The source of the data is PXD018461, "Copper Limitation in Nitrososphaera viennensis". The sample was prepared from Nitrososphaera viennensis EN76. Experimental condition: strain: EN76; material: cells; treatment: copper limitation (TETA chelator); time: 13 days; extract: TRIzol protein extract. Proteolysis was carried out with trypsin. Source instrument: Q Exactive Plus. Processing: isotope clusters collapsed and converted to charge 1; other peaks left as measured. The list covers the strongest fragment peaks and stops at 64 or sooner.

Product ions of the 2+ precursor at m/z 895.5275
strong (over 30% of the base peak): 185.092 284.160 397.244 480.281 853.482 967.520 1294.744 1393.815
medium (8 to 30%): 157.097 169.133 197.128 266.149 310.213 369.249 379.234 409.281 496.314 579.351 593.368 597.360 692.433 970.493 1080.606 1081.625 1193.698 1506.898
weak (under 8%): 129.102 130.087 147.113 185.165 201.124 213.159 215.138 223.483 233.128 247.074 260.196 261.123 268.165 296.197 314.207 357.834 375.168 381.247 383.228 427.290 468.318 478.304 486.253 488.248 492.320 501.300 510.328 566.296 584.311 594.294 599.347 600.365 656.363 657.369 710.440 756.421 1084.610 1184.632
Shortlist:
1. SPVLVTLLNPYIGYLK (prob. 99%)
Mods: none; Chemical formula: C87H140N18O22; Calculated mass: 1789.0390 Da; Precursor error: +0.8 ppm; Cleavages seen: 13 of 15; Protein match: Putative fumarate hydratase (fumC, A0A060HQS5); Measured neutral mass: 1789.040 Da; Residues the ladder does not order: S1-P2, G13-Y14
Fragment annotation: 147.113 -> y1, 260.196 -> y2, 480.281 -> y4, 593.368 -> y5, 756.421 -> y6, 853.482 -> y7, 967.520 -> y8, 1080.606 -> y9, 1193.698 -> y10, 1294.744 -> y11, 1393.815 -> y12, 1506.898 -> y13, 185.092 -> b2, 284.160 -> b3, 397.244 -> b4, 496.314 -> b5, 597.360 -> b6, 710.440 -> b7, 129.102 -> y1-H2O, 130.087 -> y1-NH3, 266.149 -> b3-H2O, 379.234 -> b4-H2O, 478.304 -> b5-H2O, 579.351 -> b6-H2O, 692.433 -> b7-H2O, 157.097 -> a2, 369.249 -> a4, 468.318 -> a5, 169.133 -> int. PV-CO, 185.165 -> int. VL-CO, 197.128 -> int. PV, 201.124 -> int. VT, 213.159 -> int. VL, 215.138 -> int. TL, 233.128 -> int. PY-CO, 261.123 -> int. PY, 296.197 -> int. LVT-H2O, 310.213 -> int. PVL, 314.207 -> int. LVT, 375.168 -> int. NPY, 409.281 -> int. PVLV, 427.290 -> int. LVTL, 488.248 -> int. LNPY, 510.328 -> int. PVLVT, 594.294 -> int. PYIGY